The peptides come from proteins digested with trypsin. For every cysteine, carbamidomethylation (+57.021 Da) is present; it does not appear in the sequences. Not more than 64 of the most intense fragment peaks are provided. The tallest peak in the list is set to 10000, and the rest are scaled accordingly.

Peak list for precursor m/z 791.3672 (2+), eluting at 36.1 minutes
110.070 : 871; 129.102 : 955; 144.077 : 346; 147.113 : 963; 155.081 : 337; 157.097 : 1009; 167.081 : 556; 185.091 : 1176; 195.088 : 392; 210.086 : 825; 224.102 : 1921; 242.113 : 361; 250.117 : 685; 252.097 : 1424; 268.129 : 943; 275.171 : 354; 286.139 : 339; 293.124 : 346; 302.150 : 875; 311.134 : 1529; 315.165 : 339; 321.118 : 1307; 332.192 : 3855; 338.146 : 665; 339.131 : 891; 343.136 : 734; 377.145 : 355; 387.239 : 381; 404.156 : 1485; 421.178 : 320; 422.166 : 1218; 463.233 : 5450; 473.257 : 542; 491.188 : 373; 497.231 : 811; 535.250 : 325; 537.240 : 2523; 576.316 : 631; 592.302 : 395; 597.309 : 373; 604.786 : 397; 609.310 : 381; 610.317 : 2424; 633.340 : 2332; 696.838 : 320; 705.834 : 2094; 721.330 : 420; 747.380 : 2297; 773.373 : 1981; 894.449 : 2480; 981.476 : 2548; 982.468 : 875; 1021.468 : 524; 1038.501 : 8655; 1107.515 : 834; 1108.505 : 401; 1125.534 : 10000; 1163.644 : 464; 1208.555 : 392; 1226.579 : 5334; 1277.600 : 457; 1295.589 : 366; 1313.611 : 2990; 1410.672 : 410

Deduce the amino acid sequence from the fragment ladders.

For the precursor at m/z 791.3672 in charge state 2+, the neutral mass is 1580.720 Da.

The y series goes from the C-terminus, and its starting value is water plus a proton (19.018):
y1 147.113: +128.095 = K
y2 275.171: +128.058 = Q
y3 332.192: +57.021 = G
y4 463.233: +131.041 = M
y5 576.316: +113.083 = L/I
y6 633.340: +57.024 = G
y7 747.380: +114.040 = N
y8 894.449: +147.069 = F
y9 981.476: +87.027 = S
y10 1038.501: +57.025 = G
y11 1125.534: +87.033 = S
y12 1226.579: +101.045 = T
y13 1313.611: +87.032 = S
y14 1410.672: +97.061 = P
Interval from the last y ion to the full peptide (MH+): 171.06 = a gap that could be G + N

These singly charged ions give only part of the sequence: [gap 171.06]PSTSGSFNGLMGQK. Each L may be isoleucine.

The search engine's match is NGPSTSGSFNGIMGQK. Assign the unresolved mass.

The gap of 171.06 is NG, calculated 171.064.
Total: 1580.725 Da calculated, 1580.720 Da from the precursor.

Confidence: almost certain
Identified fragments: {"1125.534": "y11+", "1038.501": "y10+", "463.233": "y4+", "1226.579": "y12+", "332.192": "y3+", "1313.611": "y13+", "981.476": "y9+", "894.449": "y8+", "633.340": "y6+", "747.380": "y7+", "705.834": "y14++", "224.102": "int. GPS-H2O", "252.097": "b3-NH3+", "185.091": "int. PS", "157.097": "int. PS-CO", "147.113": "y1+", "129.102": "y1-H2O+", "268.129": "int. PST-H2O", "339.131": "b4-NH3+", "302.150": "int. GIM", "1107.515": "y11-H2O+", "338.146": "b4-H2O+", "576.316": "y5+", "167.081": "int. PS-H2O", "1021.468": "y10-NH3+", "1410.672": "y14+", "1108.505": "y11-NH3+", "604.786": "y12-H2O++", "1295.589": "y13-H2O+", "242.113": "int. GPS", "275.171": "y2+", "144.077": "a2+", "286.139": "int. PST", "315.165": "y3-NH3+", "155.081": "int. GP", "696.838": "y14-H2O++"}